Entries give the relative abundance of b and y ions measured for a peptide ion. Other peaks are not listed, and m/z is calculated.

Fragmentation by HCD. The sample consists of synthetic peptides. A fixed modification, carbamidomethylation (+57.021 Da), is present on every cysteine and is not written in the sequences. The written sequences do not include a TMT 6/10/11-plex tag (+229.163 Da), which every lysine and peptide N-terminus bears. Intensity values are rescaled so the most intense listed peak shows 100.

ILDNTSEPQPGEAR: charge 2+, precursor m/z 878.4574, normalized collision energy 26
175.119 18 = y1+
246.156 48 = y2+
343.254 55 = b1+
375.199 1 = y3+
432.220 2 = y4+
456.338 27 = b2+
529.273 30 = y5+
571.365 100 = b3+
657.331 1 = y6+
685.408 12 = b4+
754.384 97 = y7+
786.456 14 = b5+
873.488 11 = b6+
883.427 8 = y8+
970.459 13 = y9+
1002.531 83 = b7+
1071.506 10 = y10+
1099.583 2 = b8+
1185.549 72 = y11+
1227.642 32 = b9+
1300.576 24 = y12+
1381.716 2 = b11+
1413.661 41 = y13+
1510.759 18 = b12+
1581.796 6 = b13+

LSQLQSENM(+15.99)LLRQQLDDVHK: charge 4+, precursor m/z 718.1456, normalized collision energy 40
257.171 94 = y2++
306.705 20 = y3++
343.254 21 = b1+
364.219 5 = y4++
376.276 100 = y1+
421.732 1 = y5++
430.286 18 = b2+
513.335 64 = y2+
558.345 86 = b3+
606.333 1 = y8++
612.403 17 = y3+
671.429 42 = b4+
684.383 5 = y9++
727.430 13 = y4+
740.925 5 = y10++
797.467 7 = y11++
799.488 21 = b5+
829.958 3 = b12++
842.457 10 = y5+
870.985 2 = y12++
886.520 9 = b6+
928.007 2 = y13++
955.541 5 = y6+
958.017 2 = b14++
1015.562 9 = b7+
1036.044 2 = y15++
1083.600 2 = y7+
1129.605 15 = b8+
1211.658 3 = y8+

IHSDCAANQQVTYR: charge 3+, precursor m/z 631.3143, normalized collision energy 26
175.119 12 = y1+
240.660 5 = b2++
284.176 4 = b3++
333.682 1 = y5++
338.182 13 = y2+
341.690 35 = b4++
343.254 5 = b1+
397.711 7 = y6++
421.705 76 = b5++
439.230 45 = y3+
454.733 9 = y7++
457.224 100 = b6++
480.313 15 = b2+
490.251 3 = y8++
492.742 65 = b7++
525.770 2 = y9++
538.298 41 = y4+
549.764 39 = b8++
567.345 5 = b3+
605.785 10 = y10++
613.793 36 = b9++
666.357 46 = y5+
677.822 24 = b10++
682.372 16 = b4+
727.356 8 = b11++
775.344 1 = y13++
777.880 2 = b12++
794.416 32 = y6+
842.403 7 = b5+
908.458 49 = y7+
913.440 12 = b6+
979.496 28 = y8+
984.477 16 = b7+
1050.533 9 = y9+
1098.520 7 = b8+
1210.563 5 = y10+
1226.578 2 = b9+

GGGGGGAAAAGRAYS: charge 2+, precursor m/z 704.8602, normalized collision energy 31
269.113 10 = y2+
287.192 11 = b1+
344.213 7 = b2+
401.235 12 = b3+
458.256 6 = b4+
535.289 84 = b12++
553.273 10 = y5+
570.807 22 = b13++
624.310 11 = y6+
643.336 19 = b7+
652.339 100 = b14++
695.347 16 = y7+
714.373 27 = b8+
785.410 31 = b9+
856.447 24 = b10+
913.469 6 = b11+
1122.529 10 = y14+

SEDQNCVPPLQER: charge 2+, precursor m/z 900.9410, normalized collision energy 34
175.119 28 = y1+
304.162 4 = y2+
317.202 10 = b1+
432.220 6 = y3+
446.245 17 = b2+
561.272 70 = b3+
642.357 11 = y5+
689.330 11 = b4+
739.410 100 = y6+
803.373 17 = b5+
838.478 10 = y7+
963.404 58 = b6+
998.509 10 = y8+
1062.472 60 = b7+
1112.552 8 = y9+
1159.525 2 = b8+
1240.610 39 = y10+
1355.637 11 = y11+
1484.680 6 = y12+
1626.763 7 = b12+

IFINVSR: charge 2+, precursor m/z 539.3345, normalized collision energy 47
175.119 100 = y1+
262.151 19 = y2+
343.254 80 = b1+
361.219 9 = y3+
475.262 9 = y4+
490.323 87 = b2+
588.346 6 = y5+
603.407 31 = b3+
717.450 30 = b4+
735.415 12 = y6+
816.518 1 = b5+

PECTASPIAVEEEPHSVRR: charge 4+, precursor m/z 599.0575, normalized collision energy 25
175.119 2 = y1+
376.220 3 = y6++
440.741 3 = y7++
456.266 6 = b2+
505.262 3 = y8++
506.939 63 = y13+++
535.950 16 = y14+++
569.784 18 = y9++
593.311 8 = y16+++
616.296 6 = b3+
619.318 27 = y10++
654.836 63 = y11++
711.378 23 = y12++
717.344 16 = b4+
759.905 100 = y13++
788.381 29 = b5+
803.421 47 = y14++
838.939 8 = y15++
875.413 39 = b6+
880.475 2 = y7+
889.463 3 = y16++
982.467 3 = b16++

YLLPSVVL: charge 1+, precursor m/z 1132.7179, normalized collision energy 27
393.234 25 = b1+
506.318 86 = b2+
514.324 7 = y5+
619.402 100 = b3+
627.408 16 = y6+
740.492 8 = y7+
803.486 11 = b5+
902.555 25 = b6+
1001.623 58 = b7+

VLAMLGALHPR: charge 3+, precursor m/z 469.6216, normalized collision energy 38
175.119 10 = y1+
205.119 9 = y3++
261.661 4 = y4++
272.172 35 = y2+
297.180 3 = y5++
325.690 8 = y6++
329.239 15 = b1+
382.232 3 = y7++
409.231 21 = y3+
442.323 29 = b2+
513.360 100 = b3+
522.315 16 = y4+
593.352 11 = y5+
644.400 52 = b4+
650.373 61 = y6+
757.484 3 = b5+
763.457 13 = y7+
814.506 8 = b6+
885.543 5 = b7+

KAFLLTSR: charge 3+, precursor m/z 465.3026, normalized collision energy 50
175.119 100 = y1+
262.151 19 = y2+
294.218 40 = b1++
329.736 77 = b2++
363.199 16 = y3+
403.270 93 = b3++
459.812 17 = b4++
476.283 18 = y4+
587.428 12 = b1+
589.367 12 = y5+
658.465 8 = b2+
805.534 9 = b3+
807.472 11 = y7+
918.618 2 = b4+

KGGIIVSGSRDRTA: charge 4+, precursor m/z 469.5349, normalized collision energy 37
191.103 3 = y2+
294.218 6 = b1++
322.728 3 = b2++
347.204 16 = y3+
351.239 20 = b3++
381.696 3 = y7++
407.781 100 = b4++
425.212 2 = y8++
464.323 100 = b5++
471.970 3 = b10+++
474.746 4 = y9++
510.312 15 = b11+++
513.857 18 = b6++
531.289 5 = y10++
557.373 3 = b7++
585.884 2 = b8++
587.831 1 = y11++
616.341 2 = y12++
644.852 8 = y13++
814.555 2 = b4+
849.417 1 = y8+
948.486 1 = y9+

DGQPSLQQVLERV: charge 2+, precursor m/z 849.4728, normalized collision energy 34
274.187 24 = y2+
345.197 61 = b1+
402.219 29 = b2+
403.230 7 = y3+
516.314 10 = y4+
530.277 100 = b3+
584.838 2 = y10++
615.382 6 = y5+
627.330 3 = b4+
714.362 19 = b5+
743.441 6 = y6+
790.933 20 = b12++
827.446 23 = b6+
871.500 10 = y7+
955.505 19 = b7+
984.584 4 = y8+
1071.616 6 = y9+
1083.563 16 = b8+
1168.668 69 = y10+
1182.632 11 = b9+
1295.716 5 = b10+
1296.727 5 = y11+
1353.749 37 = y12+
1424.758 6 = b11+

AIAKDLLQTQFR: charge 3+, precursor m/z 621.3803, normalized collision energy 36
175.119 35 = y1+
301.207 27 = b1+
322.187 5 = y2+
414.291 16 = b2+
421.797 10 = b4++
450.246 5 = y3+
479.310 100 = b5++
485.328 10 = b3+
535.852 47 = b6++
551.294 10 = y4+
592.394 50 = b7++
656.424 46 = b8++
679.352 14 = y5+
689.406 11 = y9++
706.948 17 = b9++
724.925 24 = y10++
770.977 21 = b10++
781.467 29 = y11++
792.436 14 = y6+
844.511 18 = b11++
905.520 56 = y7+
1020.547 13 = y8+
1183.781 4 = b7+

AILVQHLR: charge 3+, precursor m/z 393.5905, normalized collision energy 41
175.119 37 = y1+
213.135 5 = y3++
288.203 19 = y2+
301.207 99 = b1+
414.291 100 = b2+
425.262 16 = y3+
527.375 33 = b3+
553.320 11 = y4+
626.444 3 = b4+
652.389 4 = y5+